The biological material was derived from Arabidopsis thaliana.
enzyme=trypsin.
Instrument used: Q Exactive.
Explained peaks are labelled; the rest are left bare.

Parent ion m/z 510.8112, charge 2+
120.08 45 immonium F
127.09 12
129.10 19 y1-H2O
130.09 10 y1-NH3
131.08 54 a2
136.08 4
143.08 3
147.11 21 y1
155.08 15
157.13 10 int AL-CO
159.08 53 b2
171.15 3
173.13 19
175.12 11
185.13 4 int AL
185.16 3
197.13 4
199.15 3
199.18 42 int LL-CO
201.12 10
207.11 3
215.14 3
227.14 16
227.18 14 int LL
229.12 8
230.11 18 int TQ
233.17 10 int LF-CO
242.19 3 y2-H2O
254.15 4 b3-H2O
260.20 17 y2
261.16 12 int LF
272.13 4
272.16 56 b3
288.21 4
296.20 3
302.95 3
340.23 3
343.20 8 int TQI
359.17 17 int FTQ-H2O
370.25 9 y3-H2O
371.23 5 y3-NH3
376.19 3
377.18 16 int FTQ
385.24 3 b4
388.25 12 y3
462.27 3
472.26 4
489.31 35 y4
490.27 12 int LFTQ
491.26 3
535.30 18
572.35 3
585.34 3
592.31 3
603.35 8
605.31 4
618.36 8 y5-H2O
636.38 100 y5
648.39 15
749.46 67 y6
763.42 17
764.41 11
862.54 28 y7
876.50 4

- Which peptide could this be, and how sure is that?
  #1 SALLFTQIK - confident

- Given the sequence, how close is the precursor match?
  The theoretical value, m/z 510.8080, yields a relative error of +6.2 ppm.

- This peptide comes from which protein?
  GDSL esterase/lipase At5g14450 (At5g14450, Q9LY84), residues 152 to 160 (shared; other genes: 2).

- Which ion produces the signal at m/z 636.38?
  m/z 636.38 is assigned as y5, that is, the last 5 residues (FTQIK), charge 1+.

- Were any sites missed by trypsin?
  The peptide contains none.